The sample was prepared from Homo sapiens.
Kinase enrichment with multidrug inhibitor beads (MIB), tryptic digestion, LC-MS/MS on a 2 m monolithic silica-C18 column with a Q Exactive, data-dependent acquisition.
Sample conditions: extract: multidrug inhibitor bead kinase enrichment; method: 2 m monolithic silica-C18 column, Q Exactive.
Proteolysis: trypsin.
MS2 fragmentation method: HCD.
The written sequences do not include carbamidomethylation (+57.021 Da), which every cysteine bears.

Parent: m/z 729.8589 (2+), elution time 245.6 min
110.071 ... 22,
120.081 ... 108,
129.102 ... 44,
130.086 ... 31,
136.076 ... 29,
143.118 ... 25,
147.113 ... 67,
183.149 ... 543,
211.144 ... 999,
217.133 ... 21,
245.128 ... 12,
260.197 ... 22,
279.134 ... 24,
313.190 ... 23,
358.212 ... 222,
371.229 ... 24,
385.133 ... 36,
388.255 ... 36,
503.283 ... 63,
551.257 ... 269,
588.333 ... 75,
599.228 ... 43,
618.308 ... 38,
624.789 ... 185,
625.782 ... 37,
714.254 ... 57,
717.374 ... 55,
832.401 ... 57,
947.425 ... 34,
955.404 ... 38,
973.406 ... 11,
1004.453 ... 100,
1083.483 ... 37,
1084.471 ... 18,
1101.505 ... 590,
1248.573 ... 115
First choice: PLFPGN(deam)DVDDQLK
Reliability: almost certain, 99%
Mods: deamidation on N6
Chemical formula: C65H99N15O23
Cleavages seen: 11 of 12
From protein: Cyclin-dependent kinase 5 (CDK5, Q00535)
Residues: 201-213
Neutral mass: 1457.703 Da
Assignments: 147.113 y(1), 260.197 y(2), 388.255 y(3), 503.283 y(4), 618.308 y(5), 717.374 y(6), 832.401 y(7), 947.425 y(8), 1004.453 y(9), 1101.505 y(10), 551.257 y(10)++, 1248.573 y(11), 624.789 y(11)++, 211.144 b(2), 358.212 b(3), 129.102 y(1)-H2O, 130.086 y(1)-NH3, 371.229 y(3)-NH3, 1084.471 y(10)-NH3, 183.149 a(2), 217.133 FP-CO internal, 245.128 FP internal, 385.133 PGN(deam)D internal, 599.228 PGN(deam)DVD internal, 120.081 imm F